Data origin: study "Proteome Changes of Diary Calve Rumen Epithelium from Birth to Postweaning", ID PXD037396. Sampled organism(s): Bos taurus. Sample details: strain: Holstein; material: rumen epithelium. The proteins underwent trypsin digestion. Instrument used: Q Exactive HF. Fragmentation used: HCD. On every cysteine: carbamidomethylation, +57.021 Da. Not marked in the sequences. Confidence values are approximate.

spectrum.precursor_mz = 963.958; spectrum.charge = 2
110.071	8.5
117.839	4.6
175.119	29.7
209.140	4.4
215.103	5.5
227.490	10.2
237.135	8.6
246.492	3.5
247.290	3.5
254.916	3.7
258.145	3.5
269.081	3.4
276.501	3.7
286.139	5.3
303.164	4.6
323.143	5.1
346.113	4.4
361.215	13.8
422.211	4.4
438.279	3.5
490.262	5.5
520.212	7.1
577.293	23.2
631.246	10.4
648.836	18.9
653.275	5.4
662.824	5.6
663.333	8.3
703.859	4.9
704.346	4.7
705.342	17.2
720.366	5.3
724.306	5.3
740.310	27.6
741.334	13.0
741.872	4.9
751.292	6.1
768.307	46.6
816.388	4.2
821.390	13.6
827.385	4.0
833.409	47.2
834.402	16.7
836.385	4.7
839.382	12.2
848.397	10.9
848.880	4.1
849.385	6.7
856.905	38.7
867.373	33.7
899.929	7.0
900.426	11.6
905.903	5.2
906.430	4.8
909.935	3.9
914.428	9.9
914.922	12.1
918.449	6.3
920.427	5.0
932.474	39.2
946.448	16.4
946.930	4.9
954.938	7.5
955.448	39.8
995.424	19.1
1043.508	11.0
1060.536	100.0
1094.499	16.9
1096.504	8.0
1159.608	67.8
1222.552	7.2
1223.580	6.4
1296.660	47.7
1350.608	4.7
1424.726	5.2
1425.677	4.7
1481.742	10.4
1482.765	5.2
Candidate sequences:
1. VDACGQHVQVQQSESVR	secure, 99%
Mods: only the fixed ones | Elemental formula: C77H127N27O29S | Theoretical neutral mass: 1925.9014 Da | Backbone bonds with an ion: 15 of 16 | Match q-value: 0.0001 | Neutral mass: 1925.901 Da
Labelled peaks:
ion	m/z
imm H	110.071
y1	175.119
int. HV-28	209.140
b2	215.103
int. HV	237.135
a3	258.145
b3	286.139
int. GQH	323.143
y3	361.215
int. GQHV	422.211
y4	490.262
y5	577.293
b6	631.246
y11(2+)	648.836
y12-18(2+)	703.859
y12-17(2+)	704.346
y6	705.342
a7	740.310
b7-17	751.292
b7	768.307
y7-17	816.388
y14(2+)	821.390
y7	833.409
a8	839.382
y15-17(2+)	848.397
y15(2+)	856.905
b8	867.373
y16-17(2+)	905.903
y16(2+)	914.428
y16(2+) 13C	914.922
y8	932.474
parent-18(2+)	954.938
parent-17(2+)	955.448
b9	995.424
y9-17	1043.508
y9	1060.536
b10	1094.499
y10	1159.608
b11	1222.552
y11	1296.660
b12	1350.608
y12	1424.726
y13	1481.742